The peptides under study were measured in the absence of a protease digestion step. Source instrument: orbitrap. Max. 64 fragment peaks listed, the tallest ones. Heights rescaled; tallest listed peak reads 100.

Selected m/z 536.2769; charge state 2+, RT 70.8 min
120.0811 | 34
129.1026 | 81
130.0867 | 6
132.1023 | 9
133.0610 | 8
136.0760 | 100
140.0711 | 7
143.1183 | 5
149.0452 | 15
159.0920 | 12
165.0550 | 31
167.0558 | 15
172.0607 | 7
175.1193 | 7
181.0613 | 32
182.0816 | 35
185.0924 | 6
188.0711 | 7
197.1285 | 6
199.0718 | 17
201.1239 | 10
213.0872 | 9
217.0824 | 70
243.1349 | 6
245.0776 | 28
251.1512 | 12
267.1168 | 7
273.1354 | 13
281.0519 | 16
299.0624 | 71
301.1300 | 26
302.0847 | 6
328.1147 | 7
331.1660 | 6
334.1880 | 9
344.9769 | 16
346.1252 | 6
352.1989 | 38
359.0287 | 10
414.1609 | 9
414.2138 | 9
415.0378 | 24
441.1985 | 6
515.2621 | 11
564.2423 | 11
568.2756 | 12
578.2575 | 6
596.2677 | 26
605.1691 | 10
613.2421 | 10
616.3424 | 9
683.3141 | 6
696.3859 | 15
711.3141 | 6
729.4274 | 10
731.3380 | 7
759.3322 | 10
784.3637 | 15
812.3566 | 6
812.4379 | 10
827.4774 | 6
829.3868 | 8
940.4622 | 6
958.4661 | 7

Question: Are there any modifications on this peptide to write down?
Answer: No, nothing to report.

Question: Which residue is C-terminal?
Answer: The residue is leucine or isoleucine (L/I).

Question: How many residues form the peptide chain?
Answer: A total of 8 residues.

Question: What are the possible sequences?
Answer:
1. DEYRFTKL, probability 90%

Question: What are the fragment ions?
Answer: 120.08 (Imm-F), 132.10 (y1), 136.08 (Imm-Y), 217.08 (a2), 245.08 (b2), 564.24 (b4), 683.31 (a5), 711.31 (b5), 784.36 (a6), 812.36 (b6), 827.48 (y6), 940.46 (b7)

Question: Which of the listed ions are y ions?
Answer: y1 and y6.

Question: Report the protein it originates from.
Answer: ATP-dependent clpX-like chaperone, mitochondrial (CLPX, O76031), residues 233 to 240.

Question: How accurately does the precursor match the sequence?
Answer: The calculated m/z equals 536.2771; accordingly, the error equals -0.4 ppm.